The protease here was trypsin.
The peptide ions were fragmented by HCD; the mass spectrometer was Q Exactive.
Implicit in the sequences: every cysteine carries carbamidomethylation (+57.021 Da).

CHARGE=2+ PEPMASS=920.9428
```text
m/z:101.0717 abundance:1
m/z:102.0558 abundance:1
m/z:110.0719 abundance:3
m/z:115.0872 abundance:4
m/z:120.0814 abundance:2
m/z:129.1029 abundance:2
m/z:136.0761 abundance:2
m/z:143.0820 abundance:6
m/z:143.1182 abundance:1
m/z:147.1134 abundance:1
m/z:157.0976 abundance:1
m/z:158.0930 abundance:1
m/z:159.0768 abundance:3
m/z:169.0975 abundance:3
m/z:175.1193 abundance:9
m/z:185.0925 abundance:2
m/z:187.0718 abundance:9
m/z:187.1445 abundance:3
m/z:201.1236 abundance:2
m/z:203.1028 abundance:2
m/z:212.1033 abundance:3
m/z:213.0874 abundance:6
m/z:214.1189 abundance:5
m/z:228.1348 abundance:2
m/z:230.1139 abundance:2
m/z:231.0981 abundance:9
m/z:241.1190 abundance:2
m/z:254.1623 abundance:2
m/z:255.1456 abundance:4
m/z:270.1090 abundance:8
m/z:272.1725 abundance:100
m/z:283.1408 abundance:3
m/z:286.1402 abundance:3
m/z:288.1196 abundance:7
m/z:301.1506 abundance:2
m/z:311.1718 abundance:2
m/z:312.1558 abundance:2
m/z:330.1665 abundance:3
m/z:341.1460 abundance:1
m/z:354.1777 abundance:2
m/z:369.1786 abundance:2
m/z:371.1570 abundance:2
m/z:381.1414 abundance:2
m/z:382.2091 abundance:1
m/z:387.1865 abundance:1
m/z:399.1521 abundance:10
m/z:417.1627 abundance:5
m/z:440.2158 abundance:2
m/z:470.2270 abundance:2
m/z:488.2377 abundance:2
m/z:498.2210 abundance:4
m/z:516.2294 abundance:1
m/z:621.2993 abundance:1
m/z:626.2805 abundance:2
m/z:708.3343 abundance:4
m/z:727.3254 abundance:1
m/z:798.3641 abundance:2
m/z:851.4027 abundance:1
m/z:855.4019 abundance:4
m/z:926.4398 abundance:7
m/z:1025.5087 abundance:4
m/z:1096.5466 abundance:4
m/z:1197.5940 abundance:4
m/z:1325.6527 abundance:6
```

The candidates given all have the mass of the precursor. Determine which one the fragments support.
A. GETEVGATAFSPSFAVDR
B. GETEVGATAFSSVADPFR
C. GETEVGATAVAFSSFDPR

Choice C (GETEVGATAVAFSSFDPR). Matching b and y ions: 9 for A, 9 for B and 14 for C.

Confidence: almost certain, 99%
Fragment ions:
- 102.0558: imm. E
- 120.0814: imm. F
- 129.1029: internal VG-CO
- 157.0976: internal VG
- 158.0930: y1-NH3
- 159.0768: a2
- 175.1193: y1
- 185.0925: internal DP-CO
- 187.0718: b2
- 203.1028: internal ET-CO
- 212.1033: internal GAT-H2O
- 213.0874: internal DP
- 228.1348: internal VGA
- 230.1139: internal GAT
- 231.0981: internal ET
- 254.1623: y2-H2O
- 255.1456: y2-NH3
- 270.1090: b3-H2O
- 272.1725: y2
- 286.1402: internal EVG
- 288.1196: b3
- 301.1506: internal GATA
- 312.1558: internal TEV-H2O
- 330.1665: internal TEV
- 387.1865: internal TEVG
- 399.1521: b4-H2O
- 417.1627: b4
- 488.2377: a5
- 498.2210: b5-H2O
- 516.2294: b5
- 621.2993: y5
- 626.2805: b7-H2O
- 708.3343: y6
- 727.3254: b8-H2O
- 798.3641: b9-H2O
- 855.4019: y7
- 926.4398: y8
- 1025.5087: y9
- 1096.5466: y10
- 1197.5940: y11
- 1325.6527: y13